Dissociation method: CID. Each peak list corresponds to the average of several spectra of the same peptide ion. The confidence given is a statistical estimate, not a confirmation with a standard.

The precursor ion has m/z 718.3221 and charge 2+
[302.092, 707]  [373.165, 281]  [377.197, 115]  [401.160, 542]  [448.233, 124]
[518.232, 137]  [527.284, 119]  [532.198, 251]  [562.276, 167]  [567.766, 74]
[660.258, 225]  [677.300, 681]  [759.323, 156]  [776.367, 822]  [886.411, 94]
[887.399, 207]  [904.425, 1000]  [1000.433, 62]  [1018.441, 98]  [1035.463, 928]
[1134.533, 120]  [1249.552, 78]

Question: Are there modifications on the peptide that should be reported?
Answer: Modifications to report: none.

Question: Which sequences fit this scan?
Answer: DADVMQVDNATEK - high

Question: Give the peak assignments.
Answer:
| m/z | ion |
|---|---|
| 377.20 | y3 |
| 448.23 | y4 |
| 562.28 | y5 |
| 677.30 | y6 |
| 776.37 | y7 |
| 904.43 | y8 |
| 1035.46 | y9 |
| 518.23 | y9++ |
| 1134.53 | y10 |
| 567.77 | y10++ |
| 1249.55 | y11 |
| 302.09 | b3 |
| 401.16 | b4 |
| 532.20 | b5 |
| 660.26 | b6 |
| 759.32 | b7 |
| 886.41 | y8-H2O |
| 887.40 | y8-NH3 |
| 1018.44 | y9-NH3 |
| 373.17 | a4 |